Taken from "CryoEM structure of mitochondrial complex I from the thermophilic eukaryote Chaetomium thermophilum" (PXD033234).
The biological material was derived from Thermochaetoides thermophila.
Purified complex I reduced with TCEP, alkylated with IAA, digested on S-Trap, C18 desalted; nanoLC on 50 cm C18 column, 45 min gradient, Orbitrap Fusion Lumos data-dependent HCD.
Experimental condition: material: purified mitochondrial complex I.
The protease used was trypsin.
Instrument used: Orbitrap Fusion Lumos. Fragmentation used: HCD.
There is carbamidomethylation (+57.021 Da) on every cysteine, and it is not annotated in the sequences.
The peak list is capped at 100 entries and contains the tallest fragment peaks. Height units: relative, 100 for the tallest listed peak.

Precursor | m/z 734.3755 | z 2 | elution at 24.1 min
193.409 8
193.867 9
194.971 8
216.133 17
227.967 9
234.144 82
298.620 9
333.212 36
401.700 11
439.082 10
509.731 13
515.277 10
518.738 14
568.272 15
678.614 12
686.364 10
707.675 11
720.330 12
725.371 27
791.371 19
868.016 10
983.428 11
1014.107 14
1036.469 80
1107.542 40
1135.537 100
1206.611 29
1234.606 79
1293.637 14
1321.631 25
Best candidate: AREAYEATSGVVSK
Confidence: 0.90
Modified residues: none
Molecular formula: C62H102N18O23
Explained intensity: 81%
Backbone bonds with an ion: 6 of 13
Organism: Chaetomium thermophilum
Residues whose order the peaks leave open: A1-E6, T8-G10
Annotation: 216.133: y2-H2O+ | 234.144: y2+ | 333.212: y3+ | 509.731: b10-H2O++ | 518.738: b10++ | 568.272: b11++ | 720.330: b6+ | 725.371: prec-H2O++ | 791.371: b7+ | 1036.469: b10+ | 1107.542: a11+ | 1135.537: b11+ | 1206.611: a12+ | 1234.606: b12+ | 1293.637: a13+ | 1321.631: b13+